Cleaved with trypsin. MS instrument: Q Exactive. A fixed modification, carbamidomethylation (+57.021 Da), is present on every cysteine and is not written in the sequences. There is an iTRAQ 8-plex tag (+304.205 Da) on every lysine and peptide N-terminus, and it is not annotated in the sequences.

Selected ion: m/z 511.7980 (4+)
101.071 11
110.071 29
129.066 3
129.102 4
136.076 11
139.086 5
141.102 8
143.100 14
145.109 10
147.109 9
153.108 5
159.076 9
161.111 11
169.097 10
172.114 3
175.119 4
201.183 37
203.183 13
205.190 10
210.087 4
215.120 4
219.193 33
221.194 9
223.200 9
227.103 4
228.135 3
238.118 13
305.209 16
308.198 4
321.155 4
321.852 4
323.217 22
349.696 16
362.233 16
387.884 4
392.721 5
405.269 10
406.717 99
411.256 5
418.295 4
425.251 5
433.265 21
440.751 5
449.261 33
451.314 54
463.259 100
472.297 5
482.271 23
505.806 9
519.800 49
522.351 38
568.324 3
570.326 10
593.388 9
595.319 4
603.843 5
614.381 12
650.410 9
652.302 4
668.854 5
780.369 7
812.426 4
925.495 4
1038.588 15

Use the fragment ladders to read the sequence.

Converting the precursor at m/z 511.7980 (4+) to neutral mass gives 2043.163 Da.

For the y series, read from the C-terminus and start from water plus a proton (19.018):
y1 451.314: +432.296 = K(+304.21)
y2 522.351: +71.037 = A
y3 593.388: +71.037 = A
y4 650.410: +57.022 = G
Mass difference, last y ion to MH+: 1393.76 = an open gap

b series (read from the N-terminus; start 1.007, a proton):
b1 362.233: +361.226 = G with the terminal +304.21
b2 433.265: +71.032 = A
b3 570.326: +137.061 = H
b5 812.426: +242.100 = a gap consistent with N + Q
b7 1038.588: +226.162 = maybe L/I + L/I

Between the cleavages of b 1038.588 and y 650.410, by the precursor mass: 356.18 = an open gap

From these steps alone: GAH{242.100}{226.162}{356.18}GAAK.

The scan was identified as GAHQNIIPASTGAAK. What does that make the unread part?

242.100: QN, 242.102 by calculation
226.162: II, 226.168 by calculation
356.18: PAST, 356.170 by calculation
Total: 2043.169 Da calculated, 2043.163 Da from the precursor.

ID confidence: 99%
Peaks accounted for:
101.071,immonium Q
110.071,immonium H
129.066,internal GA
141.102,internal PA-CO
159.076,internal AS
169.097,internal PA
228.135,internal NI
305.209,cleaved tag
349.696,b4(2+)
362.233,b1
405.269,a2
406.717,b5(2+)
433.265,b2
451.314,y1
463.259,b6(2+)
519.800,b7(2+)
522.351,y2
568.324,b8(2+)
570.326,b3
593.388,y3
603.843,b9(2+)
650.410,y4
812.426,b5
1038.588,b7